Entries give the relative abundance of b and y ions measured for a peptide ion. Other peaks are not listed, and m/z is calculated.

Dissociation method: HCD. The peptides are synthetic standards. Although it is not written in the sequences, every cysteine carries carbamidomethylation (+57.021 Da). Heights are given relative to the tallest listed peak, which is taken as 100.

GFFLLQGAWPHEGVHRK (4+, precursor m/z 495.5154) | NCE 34
147.113	35	y(1)
205.097	28	b(2)
352.166	28	b(3)
363.206	6	y(6)²⁺
431.736	12	y(7)²⁺
480.262	100	y(8)²⁺
573.302	29	y(9)²⁺
596.363	20	y(5)
637.331	74	y(11)²⁺
701.360	21	y(12)²⁺
725.405	21	y(6)
757.902	26	y(13)²⁺
862.464	10	y(7)
959.517	41	y(8)

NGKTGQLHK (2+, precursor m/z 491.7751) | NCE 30
147.113	69	y(1)
172.072	7	b(2)
284.172	25	y(2)
300.167	18	b(3)
397.256	9	y(3)
401.214	12	b(4)
406.243	21	y(7)²⁺
418.722	15	b(8)²⁺
434.754	44	y(8)²⁺
582.336	34	y(5)
586.294	3	b(6)
683.383	100	y(6)
699.378	18	b(7)
811.478	8	y(7)
868.500	4	y(8)

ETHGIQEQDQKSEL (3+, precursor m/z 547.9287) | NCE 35
132.102	100	y(1)
231.098	2	b(2)
261.145	2	y(2)
333.664	6	b(6)²⁺
348.177	4	y(3)
368.156	31	b(3)
398.185	10	b(7)²⁺
425.178	97	b(4)
476.271	48	y(4)
538.262	87	b(5)
604.330	20	y(5)
666.321	64	b(6)
691.321	4	b(12)²⁺
719.357	39	y(6)
755.842	2	b(13)²⁺
795.363	33	b(7)
847.416	5	y(7)
923.422	7	b(8)
976.458	4	y(8)
1038.449	9	b(9)
1166.507	10	b(10)

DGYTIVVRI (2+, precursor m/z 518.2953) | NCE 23
132.102	4	y(1)
173.056	4	b(2)
288.203	13	y(2)
300.216	2	y(5)²⁺
336.119	31	b(3)
350.739	2	y(6)²⁺
387.271	27	y(3)
432.271	11	y(7)²⁺
437.167	27	b(4)
452.748	4	b(8)²⁺
486.340	79	y(4)
550.251	8	b(5)
599.424	57	y(5)
649.319	5	b(6)
700.472	100	y(6)
748.388	2	b(7)
863.535	4	y(7)
904.489	4	b(8)

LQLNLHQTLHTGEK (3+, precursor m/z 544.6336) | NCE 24
147.113	2	y(1)
242.150	26	b(2)
276.155	1	y(2)
333.177	1	y(3)
355.234	2	b(3)
360.214	1	b(6)²⁺
424.243	1	b(7)²⁺
434.225	2	y(4)
457.241	2	y(8)²⁺
469.277	1	b(4)
474.767	1	b(8)²⁺
525.770	6	y(9)²⁺
571.283	2	y(5)
582.312	4	y(10)²⁺
582.361	1	b(5)
599.838	1	b(10)²⁺
639.333	15	y(11)²⁺
684.367	1	y(6)
695.875	100	y(12)²⁺
719.420	1	b(6)
743.394	2	b(13)²⁺
759.905	18	y(13)²⁺
785.415	2	y(7)
913.474	2	y(8)
948.526	1	b(8)
1050.533	1	y(9)

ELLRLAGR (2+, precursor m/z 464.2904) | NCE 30
175.119	36	y(1)
232.140	19	y(2)
243.134	33	b(2)
286.685	5	y(5)²⁺
303.178	36	y(3)
343.227	10	y(6)²⁺
399.769	100	y(7)²⁺
416.262	68	y(4)
512.319	17	b(4)
572.363	2	y(5)
625.403	10	b(5)
696.440	13	b(6)
753.462	31	b(7)

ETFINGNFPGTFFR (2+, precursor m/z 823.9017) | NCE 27
175.119	5	y(1)
231.098	6	b(2)
322.187	10	y(2)
378.166	28	b(3)
469.256	9	y(3)
491.250	6	b(4)
570.303	3	y(4)
578.780	2	y(10)²⁺
605.293	3	b(5)
627.325	8	y(5)
635.322	3	y(11)²⁺
662.314	2	b(6)
708.857	5	y(12)²⁺
724.378	100	y(6)
776.357	2	b(7)
871.446	31	y(7)
923.426	6	b(8)
985.489	13	y(8)
1042.510	46	y(9)
1156.553	80	y(10)
1269.637	15	y(11)
1416.706	2	y(12)

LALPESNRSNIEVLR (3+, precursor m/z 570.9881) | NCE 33
175.119	4	y(1)
185.128	18	b(2)
288.203	1	y(2)
298.213	2	b(3)
387.271	2	y(3)
493.791	1	y(8)²⁺
516.314	2	y(4)
550.812	1	y(9)²⁺
594.328	14	y(10)²⁺
629.398	1	y(5)
658.849	12	y(11)²⁺
707.376	100	y(12)²⁺
743.441	1	y(6)
763.918	15	y(13)²⁺
799.436	11	y(14)²⁺
830.473	1	y(7)

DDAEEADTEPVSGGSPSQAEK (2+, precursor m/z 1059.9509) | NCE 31
147.113	2	y(1)
231.061	7	b(2)
276.155	3	y(2)
302.098	12	b(3)
347.193	7	y(3)
431.141	14	b(4)
475.251	2	y(4)
560.183	14	b(5)
562.283	2	y(5)
572.286	2	y(12)²⁺
631.221	10	b(6)
659.336	32	y(6)
746.247	6	b(7)
746.368	5	y(7)
803.389	7	y(8)
847.295	7	b(8)
860.411	19	y(9)
947.443	35	y(10)
976.338	4	b(9)
1046.511	4	y(11)
1143.564	100	y(12)
1272.607	13	y(13)
1373.654	13	y(14)
1488.681	12	y(15)
1559.718	7	y(16)
1688.761	2	y(17)

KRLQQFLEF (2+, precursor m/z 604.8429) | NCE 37
166.086	100	y(1)
263.677	9	b(4)²⁺
285.203	12	b(2)
295.129	6	y(2)
327.706	14	b(5)²⁺
398.287	8	b(3)
401.240	24	b(6)²⁺
526.346	43	b(4)
654.405	77	b(5)
801.473	95	b(6)
914.557	60	b(7)
1043.600	36	b(8)

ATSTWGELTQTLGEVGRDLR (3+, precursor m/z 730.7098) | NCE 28
173.092	12	b(2)
175.119	3	y(1)
288.203	16	y(2)
361.172	3	b(4)
451.246	2	y(8)²⁺
547.251	2	b(5)
558.312	1	y(10)²⁺
622.341	3	y(11)²⁺
672.865	11	y(12)²⁺
729.407	17	y(13)²⁺
793.928	13	y(14)²⁺
822.439	100	y(15)²⁺
915.479	54	y(16)²⁺
966.003	15	y(17)²⁺
1009.519	33	y(18)²⁺

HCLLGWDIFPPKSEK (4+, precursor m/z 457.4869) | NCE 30
147.113	10	y(1)
262.636	2	b(4)²⁺
298.097	43	b(2)
343.198	29	y(6)²⁺
363.187	6	y(3)
384.187	1	b(6)²⁺
411.181	65	b(3)
416.732	18	y(7)²⁺
473.274	2	y(8)²⁺
491.282	2	y(4)
524.265	16	b(4)
530.787	23	y(9)²⁺
581.286	38	b(5)
588.335	31	y(5)
623.827	2	y(10)²⁺
652.338	6	y(11)²⁺
685.388	100	y(6)
767.366	1	b(6)
832.456	32	y(7)
882.393	2	b(7)
945.540	5	y(8)
1060.567	6	y(9)

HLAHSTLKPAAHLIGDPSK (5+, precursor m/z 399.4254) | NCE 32
147.113	53	y(1)
166.102	11	y(3)²⁺
230.127	18	b(4)²⁺
234.145	36	y(2)
251.150	34	b(2)
273.643	13	b(5)²⁺
322.187	15	b(3)
324.167	9	b(6)²⁺
329.191	6	b(9)³⁺
331.198	100	y(3)
422.235	57	b(12)³⁺
444.756	10	b(8)²⁺
459.246	13	b(4)
459.930	16	b(13)³⁺
503.246	29	y(5)
553.304	9	y(11)²⁺
554.974	8	b(16)³⁺
616.330	14	y(6)
616.336	14	b(18)³⁺
632.849	19	b(12)²⁺
647.326	10	b(6)
760.410	7	b(7)

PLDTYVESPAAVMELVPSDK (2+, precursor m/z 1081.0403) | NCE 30
147.113	9	y(1)
211.144	20	b(2)
326.171	42	b(3)
427.219	19	b(4)
446.225	100	y(4)
545.293	14	y(5)
590.282	27	b(5)
689.350	25	b(6)
787.420	13	y(7)
818.393	12	b(7)
905.425	22	b(8)
918.458	17	y(17)²⁺
918.460	17	y(8)
1256.656	48	y(12)
1343.688	31	y(13)
1472.730	33	y(14)
1571.799	22	y(15)